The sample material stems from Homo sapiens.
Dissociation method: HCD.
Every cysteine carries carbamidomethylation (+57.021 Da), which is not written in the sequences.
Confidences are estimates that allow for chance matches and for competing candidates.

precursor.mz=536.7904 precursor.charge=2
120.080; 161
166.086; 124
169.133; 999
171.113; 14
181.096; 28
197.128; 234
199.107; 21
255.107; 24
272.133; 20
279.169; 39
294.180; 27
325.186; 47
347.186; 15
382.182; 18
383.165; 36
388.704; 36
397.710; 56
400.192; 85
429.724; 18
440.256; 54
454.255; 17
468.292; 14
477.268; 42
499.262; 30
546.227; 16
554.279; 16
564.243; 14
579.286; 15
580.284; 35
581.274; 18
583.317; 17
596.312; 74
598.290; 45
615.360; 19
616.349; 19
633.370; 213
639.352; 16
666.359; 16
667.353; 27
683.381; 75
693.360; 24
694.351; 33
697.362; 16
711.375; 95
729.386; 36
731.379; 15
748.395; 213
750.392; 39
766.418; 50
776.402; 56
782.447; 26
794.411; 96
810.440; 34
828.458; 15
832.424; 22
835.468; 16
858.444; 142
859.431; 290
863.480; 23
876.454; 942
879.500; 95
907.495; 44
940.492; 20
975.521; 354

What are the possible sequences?
PVQDRPTLF
Confidence: 0.99

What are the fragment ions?
| m/z | ion |
|---|---|
| 169.133 | a2 |
| 876.454 | y7 |
| 975.521 | y8 |
| 859.431 | y7-NH3 |
| 197.128 | b2 |
| 633.370 | y5 |
| 748.395 | y6 |
| 120.080 | imm. F |
| 858.444 | y7-H2O |
| 166.086 | y1 |
| 794.411 | b7 |
| 879.500 | a8 |
| 400.192 | internal-QDR |
| 596.312 | b5 |
| 776.402 | b7-H2O |
| 397.710 | b7 2+ |
| 766.418 | a7 |
| 325.186 | b3 |
| 907.495 | b8 |
| 477.268 | y4 |
| 279.169 | y2 |
| 388.704 | b7-H2O 2+ |
| 499.262 | internal-VQDR |
| 181.096 | internal-PT-H2O |
| 693.360 | b6 |
| 199.107 | internal-PT |
| 272.133 | internal-DR |
| 615.360 | y5-H2O |
| 616.349 | y5-NH3 |
| 429.724 | y7-H2O 2+ |
| 454.255 | b8 2+ |
| 347.186 | b6 2+ |
| 579.286 | b5-NH3 |
| 468.292 | internal-RPTL |
| 171.113 | internal-PT-CO |